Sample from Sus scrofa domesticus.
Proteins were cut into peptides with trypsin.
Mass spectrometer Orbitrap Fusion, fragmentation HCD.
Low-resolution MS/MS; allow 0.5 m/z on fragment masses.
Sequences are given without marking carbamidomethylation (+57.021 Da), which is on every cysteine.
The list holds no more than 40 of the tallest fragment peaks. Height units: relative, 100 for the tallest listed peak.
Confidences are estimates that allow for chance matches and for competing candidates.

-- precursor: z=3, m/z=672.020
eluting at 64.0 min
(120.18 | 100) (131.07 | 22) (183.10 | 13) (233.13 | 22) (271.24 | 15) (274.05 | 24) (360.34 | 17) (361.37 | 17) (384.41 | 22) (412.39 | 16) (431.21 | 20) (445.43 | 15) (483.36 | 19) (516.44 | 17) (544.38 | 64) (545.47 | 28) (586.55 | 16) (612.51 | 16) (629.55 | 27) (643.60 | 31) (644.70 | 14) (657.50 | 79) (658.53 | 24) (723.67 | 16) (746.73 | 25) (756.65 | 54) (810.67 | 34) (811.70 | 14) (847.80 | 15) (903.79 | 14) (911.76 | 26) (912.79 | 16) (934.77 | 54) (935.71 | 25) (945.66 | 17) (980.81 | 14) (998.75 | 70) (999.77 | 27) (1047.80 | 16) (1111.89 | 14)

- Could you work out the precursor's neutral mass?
  Taking the proton mass 1.00728 off the m/z and then multiplying by 3 gives 2013.038 Da.

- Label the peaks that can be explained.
  * 131.07 = y2^2
* 361.37 = y3
* 723.67 = y6
* 810.67 = y7
* 911.76 = y8
* 998.75 = y9
* 1111.89 = y10
* 544.38 = b6
* 657.50 = b7
* 756.65 = b8
* 903.79 = b9
* 934.77 = b18^2
* 384.41 = b4-H2O
* 445.43 = a5
* 516.44 = a6
* 120.18 = imm. F
* 545.47 = b6 isotope
* 658.53 = b7 isotope
* 811.70 = y7 isotope
* 912.79 = y8 isotope
* 999.77 = y9 isotope

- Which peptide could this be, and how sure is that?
  - LCAGAAIVFLSTSNTM[+15.9949]TIK, 99%

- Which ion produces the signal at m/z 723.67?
  You are looking at y6 at m/z 723.67, which corresponds to the last 6 residues (NTMTIK), charge 1+.

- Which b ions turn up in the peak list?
  b6, b7, b8, b9 and b18.